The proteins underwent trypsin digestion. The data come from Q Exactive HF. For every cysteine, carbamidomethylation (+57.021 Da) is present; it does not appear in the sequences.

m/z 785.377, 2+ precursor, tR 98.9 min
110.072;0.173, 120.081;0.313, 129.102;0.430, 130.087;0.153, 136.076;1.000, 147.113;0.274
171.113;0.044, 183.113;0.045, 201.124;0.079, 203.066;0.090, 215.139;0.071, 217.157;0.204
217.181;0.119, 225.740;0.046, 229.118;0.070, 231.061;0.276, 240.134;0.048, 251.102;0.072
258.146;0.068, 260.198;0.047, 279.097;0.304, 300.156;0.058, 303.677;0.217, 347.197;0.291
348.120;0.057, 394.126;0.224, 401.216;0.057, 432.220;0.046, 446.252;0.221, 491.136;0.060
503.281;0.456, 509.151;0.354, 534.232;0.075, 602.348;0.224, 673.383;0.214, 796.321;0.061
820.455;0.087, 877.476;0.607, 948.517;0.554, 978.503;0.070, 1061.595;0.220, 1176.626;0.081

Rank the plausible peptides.
1) DDYDLAGFAVGVAEK (prob. 0.99)

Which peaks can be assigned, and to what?
Imm-F	120.08
y1-H2O	129.10
y1-NH3	130.09
Imm-Y	136.08
y1	147.11
internal AV	171.11
internal DL-CO	201.12
a2	203.07
internal DL	229.12
b2	231.06
internal DY-CO	251.10
y2-H2O	258.15
internal DY	279.10
internal DLA	300.16
y3	347.20
b3	394.13
b4-H2O	491.14
y5	503.28
b4	509.15
y6	602.35
y7	673.38
y8	820.46
y9	877.48
y10	948.52
y11	1061.60
y12	1176.63

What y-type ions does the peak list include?
y1, y3, y5, y6, y7, y8, y9, y10, y11 and y12.

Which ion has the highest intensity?
The peak at m/z 136.076 is the ion Imm-Y, which here means the immonium ion of tyrosine.

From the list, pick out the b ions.
b2, b3 and b4.